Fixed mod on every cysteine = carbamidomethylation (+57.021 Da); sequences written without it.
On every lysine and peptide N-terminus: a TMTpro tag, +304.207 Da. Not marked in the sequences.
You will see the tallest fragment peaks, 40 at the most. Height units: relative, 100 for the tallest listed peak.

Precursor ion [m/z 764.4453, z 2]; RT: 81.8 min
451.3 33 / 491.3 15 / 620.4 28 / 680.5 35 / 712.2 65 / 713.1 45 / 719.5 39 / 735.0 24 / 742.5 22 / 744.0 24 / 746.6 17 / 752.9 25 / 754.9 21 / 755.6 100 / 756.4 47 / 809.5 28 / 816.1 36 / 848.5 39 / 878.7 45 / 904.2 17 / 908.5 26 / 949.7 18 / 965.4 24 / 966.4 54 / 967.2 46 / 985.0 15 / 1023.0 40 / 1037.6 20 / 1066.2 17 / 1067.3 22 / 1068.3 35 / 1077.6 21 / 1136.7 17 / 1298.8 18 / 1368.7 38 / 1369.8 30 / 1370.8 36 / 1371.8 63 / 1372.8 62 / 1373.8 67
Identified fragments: y1+ (451.3), b2+ (491.3), b3+ (620.4), y3+ (680.5), b4+ (719.5), precursor-H2O++ (755.6), y4+ (809.5), b5+ (848.5), y5+ (908.5), y6+ (1037.6), b7+ (1077.6), y7+ (1136.7)
Rank 1: SVEVETQK (very strong, 99%)
Mods: only the fixed ones
Molecular formula: C54[13C]14H116N12[15N]4O22
Intensity explained: 29%
Cleavages seen: 6 of 7
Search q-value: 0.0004
Protein: Centromere protein F (CENPF, P49454)
Location: 690-697

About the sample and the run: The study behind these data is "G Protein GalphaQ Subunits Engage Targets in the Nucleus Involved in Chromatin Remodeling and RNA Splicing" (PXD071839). The sample was sourced from Homo sapiens. Conditions of this sample: strain: HEK293A; material: cells; extract: streptavidin pulldown of biotinylated proteins; multiplexed conditions: Galphaq(Q209L)-TurboID, Galphaq(wild type)-TurboID, TurboID-CaaX control. The protein sample was treated with trypsin for digestion. Precursors were fragmented using CID; instrument: Orbitrap Fusion. Low-resolution MS/MS; allow 0.5 m/z on fragment masses.